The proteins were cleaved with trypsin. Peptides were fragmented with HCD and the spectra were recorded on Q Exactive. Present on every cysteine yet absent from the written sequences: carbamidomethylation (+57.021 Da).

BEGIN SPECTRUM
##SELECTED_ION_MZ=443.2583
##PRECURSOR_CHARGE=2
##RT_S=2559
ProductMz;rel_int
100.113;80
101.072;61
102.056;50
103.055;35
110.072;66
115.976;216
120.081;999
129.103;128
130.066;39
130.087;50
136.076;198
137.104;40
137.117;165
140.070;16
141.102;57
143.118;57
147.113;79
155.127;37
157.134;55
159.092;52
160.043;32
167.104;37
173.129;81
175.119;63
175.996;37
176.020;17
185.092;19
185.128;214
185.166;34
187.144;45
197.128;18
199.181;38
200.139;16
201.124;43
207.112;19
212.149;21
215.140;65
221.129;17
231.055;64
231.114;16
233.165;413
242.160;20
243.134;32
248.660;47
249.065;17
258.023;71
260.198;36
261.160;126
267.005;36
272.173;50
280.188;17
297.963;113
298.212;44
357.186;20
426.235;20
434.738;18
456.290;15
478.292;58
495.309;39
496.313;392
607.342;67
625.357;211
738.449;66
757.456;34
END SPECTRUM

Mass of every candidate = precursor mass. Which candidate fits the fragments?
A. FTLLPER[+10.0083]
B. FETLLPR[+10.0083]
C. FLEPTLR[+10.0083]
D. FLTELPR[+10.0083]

Answer: C
b and y ions that find a matching peak: 2 for A, 2 for B, 6 for C and 4 for D.

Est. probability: 0.98
Ions assigned: 120.081 imm. F, 233.165 a2, 496.313 y4, 185.128 y1, 625.357 y5, 261.160 b2, 607.342 y5-H2O, 215.140 internal-TL, 102.056 imm. E, 248.660 y4++, 187.144 internal-TL-CO, 298.212 y2, 243.134 internal-LE, 197.128 internal-TL-H2O